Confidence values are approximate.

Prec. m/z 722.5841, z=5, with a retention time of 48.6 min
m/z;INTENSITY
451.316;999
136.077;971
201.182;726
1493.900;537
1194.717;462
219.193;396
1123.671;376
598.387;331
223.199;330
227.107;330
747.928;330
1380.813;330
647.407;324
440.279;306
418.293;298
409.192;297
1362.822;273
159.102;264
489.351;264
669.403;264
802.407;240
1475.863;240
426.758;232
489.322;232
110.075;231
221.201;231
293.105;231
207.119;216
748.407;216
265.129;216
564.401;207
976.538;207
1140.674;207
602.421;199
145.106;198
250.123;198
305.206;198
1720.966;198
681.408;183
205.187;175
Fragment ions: 136.077 is Y immonium | 451.316 is y1 | 598.387 is y2 | 647.407 is b7(2+) | 747.928 is b9(2+) | 1123.671 is b5 | 1194.717 is b6 | 1362.822 is b8-H2O | 1380.813 is b8 | 1720.966 is b11
Suggested sequence: [iTRAQ8plex]-K[iTRAQ8plex]DITGAVSNPEFFNYGVEAYEAFK[iTRAQ8plex] (0.90)
Mods: an iTRAQ 8-plex tag on the N-terminus, an iTRAQ 8-plex tag on K1 and an iTRAQ 8-plex tag on K24; Formula: C146[13C]21H250N37[15N]3O48; Calculated monoisotopic mass: 3607.8967 Da; Mass error: -3.5 ppm; Backbone bonds with an ion: 8 of 23; From protein: N-ribosyldihydronicotinamide:quinone dehydrogenase 2 (NQO2, A0ABI7XSZ0); Position in protein: 54-77; Taxon: Felis catus; Measured neutral mass: 3607.884 Da

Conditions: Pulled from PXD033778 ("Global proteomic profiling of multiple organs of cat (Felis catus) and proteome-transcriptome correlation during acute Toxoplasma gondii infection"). Sample source (organism): Felis catus. Sample details: time: 7 days post-infection. The peptides result from digestion with trypsin. For these measurements the instrument was TripleTOF 5600.